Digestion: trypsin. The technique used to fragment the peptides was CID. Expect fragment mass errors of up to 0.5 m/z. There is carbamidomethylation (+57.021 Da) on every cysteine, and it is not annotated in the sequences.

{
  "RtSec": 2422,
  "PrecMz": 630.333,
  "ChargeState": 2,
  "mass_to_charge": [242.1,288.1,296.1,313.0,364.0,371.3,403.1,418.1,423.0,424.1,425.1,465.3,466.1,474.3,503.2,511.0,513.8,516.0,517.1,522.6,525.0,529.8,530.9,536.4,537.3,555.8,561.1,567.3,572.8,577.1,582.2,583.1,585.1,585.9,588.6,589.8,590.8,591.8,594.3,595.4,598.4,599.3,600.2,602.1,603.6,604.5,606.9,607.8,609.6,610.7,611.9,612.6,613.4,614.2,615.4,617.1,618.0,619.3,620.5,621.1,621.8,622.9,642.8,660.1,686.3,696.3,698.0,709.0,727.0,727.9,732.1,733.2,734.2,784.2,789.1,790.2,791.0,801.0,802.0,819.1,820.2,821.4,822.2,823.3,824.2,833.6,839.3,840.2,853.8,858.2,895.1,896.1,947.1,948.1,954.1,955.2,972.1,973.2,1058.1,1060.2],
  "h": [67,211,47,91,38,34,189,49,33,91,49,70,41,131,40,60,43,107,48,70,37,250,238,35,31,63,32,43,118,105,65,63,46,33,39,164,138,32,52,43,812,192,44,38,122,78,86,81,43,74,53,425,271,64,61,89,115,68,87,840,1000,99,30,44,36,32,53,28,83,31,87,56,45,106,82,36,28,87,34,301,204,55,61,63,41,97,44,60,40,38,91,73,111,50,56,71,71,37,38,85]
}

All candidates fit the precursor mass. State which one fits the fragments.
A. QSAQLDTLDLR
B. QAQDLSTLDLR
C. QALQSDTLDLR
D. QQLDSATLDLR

Result: C, QALQSDTLDLR. Matches (b and y ions) = 9 for A, 8 for B, 12 for C and 6 for D.

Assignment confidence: confident, 99%
Annotated peaks: 288.1 [y2] | 313.0 [b3] | 403.1 [y3] | 423.0 [b4-H2O] | 424.1 [b4-NH3] | 474.3 [y8++] | 511.0 [b5-NH3] | 516.0 [y4] | 517.1 [y4 13C] | 617.1 [y5] | 621.1 [precursor-H2O++] | 727.0 [b7-NH3] | 727.9 [b7-NH3 13C] | 732.1 [y6] | 819.1 [y7] | 820.2 [y7 13C] | 840.2 [b8-NH3] | 947.1 [y8] | 948.1 [y8 13C] | 955.2 [b9-NH3] | 972.1 [b9] | 973.2 [b9 13C] | 1060.2 [y9]